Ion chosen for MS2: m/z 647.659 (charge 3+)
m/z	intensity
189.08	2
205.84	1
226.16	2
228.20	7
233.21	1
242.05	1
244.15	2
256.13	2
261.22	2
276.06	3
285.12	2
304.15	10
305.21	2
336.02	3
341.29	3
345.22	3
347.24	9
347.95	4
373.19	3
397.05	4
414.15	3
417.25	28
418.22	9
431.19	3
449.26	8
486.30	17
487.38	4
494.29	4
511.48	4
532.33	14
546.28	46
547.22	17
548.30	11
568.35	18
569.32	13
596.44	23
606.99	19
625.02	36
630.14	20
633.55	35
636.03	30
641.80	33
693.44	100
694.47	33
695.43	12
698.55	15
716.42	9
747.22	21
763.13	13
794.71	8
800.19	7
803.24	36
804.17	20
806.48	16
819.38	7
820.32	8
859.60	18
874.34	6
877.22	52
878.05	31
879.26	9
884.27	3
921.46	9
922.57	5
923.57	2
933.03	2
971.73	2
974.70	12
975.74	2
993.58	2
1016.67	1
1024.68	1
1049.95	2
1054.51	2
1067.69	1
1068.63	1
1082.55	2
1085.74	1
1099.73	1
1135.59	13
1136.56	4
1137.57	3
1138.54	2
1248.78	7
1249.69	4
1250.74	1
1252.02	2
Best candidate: STM(ox)LQVSEKDLFELER
Probability correct: 99%
Calculated monoisotopic mass: 1939.9561 Da
Explained intensity: 60%
Backbone bonds with an ion: 10 of 15
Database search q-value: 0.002
Neutral mass: 1939.955 Da
Residues the ladder does not order: S1-T2, Q5-V6, S7-K9, E15-R16
Matched peaks:
b_2 189.08
y_2 304.15
b_3 336.02
y_5++ 347.24
y_3 417.25
y_3 M+1 418.22
b_4-H2O 431.19
b_4 449.26
y_4 546.28
y_4 M+1 547.22
b_10++ 568.35
b_11++ 625.02
y_10++ 633.55
parent-H2O+++ 641.80
y_5 693.44
y_5 M+1 694.47
b_12++ 698.55
y_12++ 747.22
b_13++ 763.13
y_13++ 803.24
y_6 806.48
b_14++ 819.38
y_14++ 877.22
y_7 921.46
y_7 M+1 922.57
b_10 1135.59
b_10 M+1 1136.56

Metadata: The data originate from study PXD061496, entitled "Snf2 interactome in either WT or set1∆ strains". Sample organism: Saccharomyces cerevisiae. Conditions of this sample: material: Snf2-GFP affinity purification; extract: GFP nanobody pull-down, in-gel trypsin digest. Proteolytic enzyme: trypsin. Data acquired on Orbitrap Fusion. Fragments were measured at unit resolution, so match them within 0.5 m/z.